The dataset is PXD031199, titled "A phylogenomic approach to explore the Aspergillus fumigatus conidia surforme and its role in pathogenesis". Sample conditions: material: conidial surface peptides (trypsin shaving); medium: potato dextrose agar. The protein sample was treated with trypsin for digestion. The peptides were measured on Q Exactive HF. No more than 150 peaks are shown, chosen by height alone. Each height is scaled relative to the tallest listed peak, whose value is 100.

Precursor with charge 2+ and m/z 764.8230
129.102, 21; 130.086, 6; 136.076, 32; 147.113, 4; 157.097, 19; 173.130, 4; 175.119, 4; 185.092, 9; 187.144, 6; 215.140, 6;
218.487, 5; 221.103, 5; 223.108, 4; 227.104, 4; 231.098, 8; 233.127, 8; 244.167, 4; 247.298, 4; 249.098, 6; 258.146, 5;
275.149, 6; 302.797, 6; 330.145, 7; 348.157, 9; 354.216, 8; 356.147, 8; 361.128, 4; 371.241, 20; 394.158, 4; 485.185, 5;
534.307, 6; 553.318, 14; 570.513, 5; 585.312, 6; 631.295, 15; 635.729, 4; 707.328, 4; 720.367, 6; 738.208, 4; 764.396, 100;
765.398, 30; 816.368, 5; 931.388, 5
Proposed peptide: SPYSYDANPEEEK
Confidence in the match: 99%
Runners-up: none
PTMs: none; Calculated monoisotopic mass: 1527.6365 Da; Share of listed intensity explained: 34%; Backbone bonds with an ion: 6 of 12; Measured neutral mass: 1527.631 Da
Peak labels: 147.11 is y1; 631.30 is y5; 816.37 is y7; 931.39 is y8; 185.09 is b2; 348.16 is b3; 129.10 is y1-18; 130.09 is y1-17; 258.15 is y2-18; 330.15 is b3-18; 157.10 is a2; 356.15 is internal PEE; 485.19 is internal PEEE; 136.08 is immonium Y